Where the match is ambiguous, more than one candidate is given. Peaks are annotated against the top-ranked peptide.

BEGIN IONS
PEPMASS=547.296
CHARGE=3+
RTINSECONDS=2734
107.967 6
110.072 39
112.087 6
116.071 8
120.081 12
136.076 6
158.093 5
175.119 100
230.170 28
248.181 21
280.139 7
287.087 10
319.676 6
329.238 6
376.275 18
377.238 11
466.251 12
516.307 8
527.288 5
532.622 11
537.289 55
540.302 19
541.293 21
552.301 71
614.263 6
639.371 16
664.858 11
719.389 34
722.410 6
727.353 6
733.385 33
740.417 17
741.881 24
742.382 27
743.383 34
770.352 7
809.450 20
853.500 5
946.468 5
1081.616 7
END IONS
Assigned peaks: y1 = 175.12; y4 = 466.25; y5 = 537.29; b1 = 377.24; b2 = 540.30; b3 = 639.37; b4 = 740.42; b5 = 853.50; b11²⁺ = 733.39; y1-NH3 = 158.09; y7-NH3 = 770.35; b4-H2O = 722.41; precursor-H2O³⁺ = 541.29; imm(H) = 110.07; imm(R-NH3) = 112.09; imm(F) = 120.08; imm(Y) = 136.08; tag ion = 230.17
Putative peptide: [TMT6plex]-FYVTIIDAPGHR + a sodium ion in place of a proton (+21.982 Da) (site open) [strong]
From protein: Elongation factor 1-alpha (A0A2D1N515) | Location: 85-96 | Measured neutral mass: 1638.866 Da

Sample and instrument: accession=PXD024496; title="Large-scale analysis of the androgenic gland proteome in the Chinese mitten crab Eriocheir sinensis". The origin of the sample is Eriocheir sinensis. Proteome profiling of the androgenic gland of the Chinese mitten crab, part of a genome project that combined multiple omics to study sexual development. Androgenic gland samples from three crabs were analysed with no experimental groups. The sample: material: androgenic gland. The digest was prepared with trypsin. Fragment spectra were generated by HCD and measured on Q Exactive HF.